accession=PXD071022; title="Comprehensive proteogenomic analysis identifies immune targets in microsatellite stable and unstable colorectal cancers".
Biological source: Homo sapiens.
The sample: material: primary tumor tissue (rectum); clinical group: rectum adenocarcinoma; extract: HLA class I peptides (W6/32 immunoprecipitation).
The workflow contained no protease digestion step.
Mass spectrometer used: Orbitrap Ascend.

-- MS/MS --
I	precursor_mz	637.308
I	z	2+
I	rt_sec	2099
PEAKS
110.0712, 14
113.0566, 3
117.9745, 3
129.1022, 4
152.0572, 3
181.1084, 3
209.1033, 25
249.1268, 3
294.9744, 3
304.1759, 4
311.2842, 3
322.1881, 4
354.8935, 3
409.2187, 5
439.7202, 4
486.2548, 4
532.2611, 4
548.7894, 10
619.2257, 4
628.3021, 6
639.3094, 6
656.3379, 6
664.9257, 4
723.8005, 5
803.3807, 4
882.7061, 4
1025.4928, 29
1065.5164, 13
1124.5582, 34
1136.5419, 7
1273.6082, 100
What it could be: {"HALSTEKEEVM": "very strong"}
PTMs: none | Molecular formula: C53H88N14O20S | Calculated monoisotopic mass: 1272.6020 Da | Matched intensity: 81% | Cleavages seen: 7 of 10 | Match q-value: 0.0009 | From protein: Lys-63-specific deubiquitinase BRCC36 (BRCC3, P46736) | Position in protein: 25-35 | Taxon: Homo sapiens | Order not shown by the fragments: T5-E6, K7-E9
Fragment assignments: y2 = 249.1268 | y9 = 1065.5164 | y10 = 1136.5419 | b2 = 209.1033 | b3 = 322.1881 | b4 = 409.2187 | b6 = 639.3094 | b9 = 1025.4928 | b10 = 1124.5582 | b3-H2O = 304.1759 | b8-H2O++ = 439.7202 | a2 = 181.1084 | precursor-H2O++ = 628.3021 | precursor = 1273.6082 | int(KEEV) = 486.2548 | imm. H = 110.0712